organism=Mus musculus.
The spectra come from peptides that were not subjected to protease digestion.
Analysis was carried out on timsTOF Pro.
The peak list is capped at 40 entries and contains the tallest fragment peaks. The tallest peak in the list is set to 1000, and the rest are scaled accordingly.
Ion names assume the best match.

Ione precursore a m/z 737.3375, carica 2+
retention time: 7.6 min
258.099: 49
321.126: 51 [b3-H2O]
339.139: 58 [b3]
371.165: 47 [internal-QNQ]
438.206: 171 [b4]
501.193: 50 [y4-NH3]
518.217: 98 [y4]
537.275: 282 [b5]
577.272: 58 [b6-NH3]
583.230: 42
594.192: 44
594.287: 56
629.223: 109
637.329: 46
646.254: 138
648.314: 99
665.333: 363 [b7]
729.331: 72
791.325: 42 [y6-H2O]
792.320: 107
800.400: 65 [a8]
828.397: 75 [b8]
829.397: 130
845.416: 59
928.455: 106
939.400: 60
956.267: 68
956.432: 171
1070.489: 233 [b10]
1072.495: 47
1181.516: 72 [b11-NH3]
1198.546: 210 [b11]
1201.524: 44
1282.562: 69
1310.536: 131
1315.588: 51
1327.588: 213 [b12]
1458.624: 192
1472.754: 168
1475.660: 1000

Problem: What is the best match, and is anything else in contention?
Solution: NSHVVGAYQNQEQ
Match confidence: very high, 99%

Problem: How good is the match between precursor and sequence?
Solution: A theoretical m/z of 737.3395 puts the error at -2.7 ppm.

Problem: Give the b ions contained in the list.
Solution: b3, b4, b5, b7, b8, b10, b11 and b12.

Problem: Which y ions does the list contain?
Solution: y4.

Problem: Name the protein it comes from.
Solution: [Pyruvate dehydrogenase [acetyl-transferring]]-phosphatase 1, mitochondrial (Pdp1, Q3UV70), residues 526 to 538.